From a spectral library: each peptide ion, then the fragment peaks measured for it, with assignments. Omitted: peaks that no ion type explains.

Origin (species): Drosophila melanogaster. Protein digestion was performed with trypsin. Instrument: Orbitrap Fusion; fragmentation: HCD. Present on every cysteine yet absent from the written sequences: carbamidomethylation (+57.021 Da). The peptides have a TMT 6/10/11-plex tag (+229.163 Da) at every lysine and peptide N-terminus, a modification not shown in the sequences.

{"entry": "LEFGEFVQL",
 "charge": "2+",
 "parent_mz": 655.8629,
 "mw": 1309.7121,
 "msms": [[120.081,65,"F immonium"],[132.102,7,"y1"],[228.134,4,"internal-VQ"],[230.170,11,"cleaved tag"],[242.150,38,"y2-18"],[243.134,14,"y2-17"],[260.161,5,"y2"],[315.261,4,"a1"],[343.254,9,"b1"],[444.301,3,"a2"],[472.297,20,"b2"],[591.370,5,"a3"],[619.366,12,"b3"],[676.387,20,"b4"],[777.434,36,"a5"],[805.429,100,"b5"],[924.502,24,"a6"],[952.497,27,"b6"],[1023.572,3,"a7"],[1051.567,3,"b7"]]}
Certainty: 99%

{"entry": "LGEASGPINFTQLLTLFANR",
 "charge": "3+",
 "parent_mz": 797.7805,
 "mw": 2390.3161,
 "msms": [[120.081,53,"F immonium"],[175.118,25,"y1"],[230.113,13,"internal-TQ"],[230.170,33,"cleaved tag"],[507.268,18,"y4"],[529.316,16,"b3"],[600.356,23,"b4"],[620.351,17,"y5"],[721.399,38,"y6"],[744.410,100,"b6"],[834.483,26,"y7"],[926.552,23,"a8"],[947.564,23,"y8"],[954.541,17,"b8"],[1068.591,24,"b9"],[1075.626,17,"y9"],[1176.678,13,"y10"]]}
Certainty: 99%

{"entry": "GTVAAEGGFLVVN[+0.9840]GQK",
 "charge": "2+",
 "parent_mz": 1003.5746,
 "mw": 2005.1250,
 "msms": [[230.170,100,"cleaved tag"],[376.275,63,"y1"],[487.309,11,"b3"],[558.347,16,"b4"],[561.357,20,"y3"],[629.385,14,"b5"],[758.427,9,"b6"],[775.459,12,"y5"],[991.545,9,"a9"],[1019.542,13,"b9"],[1132.628,11,"b10"],[1248.730,10,"y10"],[1445.795,11,"b13"]]}
Certainty: 98%